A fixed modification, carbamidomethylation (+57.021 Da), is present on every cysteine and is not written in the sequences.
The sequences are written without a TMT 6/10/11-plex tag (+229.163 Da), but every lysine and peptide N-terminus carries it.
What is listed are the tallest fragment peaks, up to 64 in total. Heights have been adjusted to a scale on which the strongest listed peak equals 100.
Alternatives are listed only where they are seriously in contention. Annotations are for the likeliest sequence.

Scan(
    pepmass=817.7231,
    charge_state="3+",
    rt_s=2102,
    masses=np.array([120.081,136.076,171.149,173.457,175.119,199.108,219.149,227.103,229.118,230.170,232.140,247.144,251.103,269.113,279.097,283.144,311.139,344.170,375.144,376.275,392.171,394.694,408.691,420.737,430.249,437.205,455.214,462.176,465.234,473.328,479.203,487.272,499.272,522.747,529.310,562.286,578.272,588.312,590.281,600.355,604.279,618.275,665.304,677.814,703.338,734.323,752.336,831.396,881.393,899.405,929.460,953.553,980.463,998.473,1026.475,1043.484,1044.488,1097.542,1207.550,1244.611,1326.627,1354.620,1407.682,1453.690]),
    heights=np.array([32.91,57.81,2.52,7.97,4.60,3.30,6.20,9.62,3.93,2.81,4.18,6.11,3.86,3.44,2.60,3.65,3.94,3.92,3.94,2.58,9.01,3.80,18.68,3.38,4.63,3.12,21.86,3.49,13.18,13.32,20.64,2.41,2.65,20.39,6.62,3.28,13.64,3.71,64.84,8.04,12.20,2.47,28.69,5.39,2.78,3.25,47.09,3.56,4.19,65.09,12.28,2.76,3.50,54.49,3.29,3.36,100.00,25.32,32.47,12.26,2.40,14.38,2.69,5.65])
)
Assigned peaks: 175.12 y1; 232.14 y2; 392.17 y3; 479.20 y4; 578.27 y5; 665.30 y6; 752.34 y7; 899.41 y8; 998.47 y9; 1097.54 y10; 1244.61 y11; 1407.68 y12; 430.25 b2; 590.28 b3; 929.46 b6; 1044.49 b7; 1207.55 b8; 1354.62 b9; 1453.69 b10; 375.14 y3-NH3; 462.18 y4-NH3; 734.32 y7-H2O; 881.39 y8-H2O; 980.46 y9-H2O; 1026.48 b7-H2O; 562.29 a3; 1326.63 a9; 199.11 internal PE-CO; 219.15 internal FV-CO; 227.10 internal PE; 229.12 internal LD; 247.14 internal FV; 251.10 internal DY-CO; 279.10 internal DY; 283.14 internal YF-CO; 311.14 internal YF; 455.21 internal PELD; 618.28 internal PELDY; 120.08 imm. F; 136.08 imm. Y; 230.17 intact tag
Ranking:
* EACPELDYFVVFSSVSCGR [99%]
Mods: only the fixed ones; Elemental formula: C105[13C]4H164N25[15N]O34S2; Calculated mass: 2450.1449 Da; Precursor mass error: +1.0 ppm; Bond coverage: 15 of 18; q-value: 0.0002; Protein's organism: Homo sapiens; Order not shown by the fragments: E1-A2, P4-L6

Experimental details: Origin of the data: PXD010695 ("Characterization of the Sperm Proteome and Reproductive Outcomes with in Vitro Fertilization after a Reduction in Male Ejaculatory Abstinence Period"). Derived from Homo sapiens. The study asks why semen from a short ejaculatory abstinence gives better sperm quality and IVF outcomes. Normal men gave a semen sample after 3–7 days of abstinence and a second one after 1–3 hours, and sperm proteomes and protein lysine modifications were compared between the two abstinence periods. Enzyme: trypsin. The instrument in this experiment was Orbitrap Fusion; ions were fragmented by HCD.